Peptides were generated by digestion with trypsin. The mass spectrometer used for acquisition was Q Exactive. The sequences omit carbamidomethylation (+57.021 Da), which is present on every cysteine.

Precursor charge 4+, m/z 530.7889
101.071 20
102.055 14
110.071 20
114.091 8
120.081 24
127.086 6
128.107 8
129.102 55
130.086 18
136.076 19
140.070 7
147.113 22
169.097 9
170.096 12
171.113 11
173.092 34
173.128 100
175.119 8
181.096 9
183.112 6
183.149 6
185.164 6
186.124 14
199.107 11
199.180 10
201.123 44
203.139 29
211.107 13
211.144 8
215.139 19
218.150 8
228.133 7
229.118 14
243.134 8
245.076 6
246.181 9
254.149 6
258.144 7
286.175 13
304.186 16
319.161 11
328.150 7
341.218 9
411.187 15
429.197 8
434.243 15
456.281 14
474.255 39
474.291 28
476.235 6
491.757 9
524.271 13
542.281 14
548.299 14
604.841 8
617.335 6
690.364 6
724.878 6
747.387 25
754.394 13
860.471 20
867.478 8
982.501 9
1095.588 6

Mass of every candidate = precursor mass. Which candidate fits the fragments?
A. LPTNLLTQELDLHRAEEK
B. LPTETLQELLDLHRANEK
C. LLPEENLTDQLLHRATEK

Which one? B, LPTETLQELLDLHRANEK. Tally of matched b and y ions: 3 for A, 12 for B and 1 for C.

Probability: 99%
Matched peaks:
101.071,immonium Q
102.055,immonium E
110.071,immonium H
129.102,y1-H2O
130.086,y1-NH3
147.113,y1
183.149,a2
211.144,b2
258.144,y2-H2O
328.150,int. PTE
429.197,int. PTET
434.243,y7²⁺
491.757,y8²⁺
524.271,b5-H2O
542.281,b5
548.299,y9²⁺
604.841,y10²⁺
617.335,y5
724.878,y12-NH3²⁺
754.394,y6
867.478,y7
982.501,y8
1095.588,y9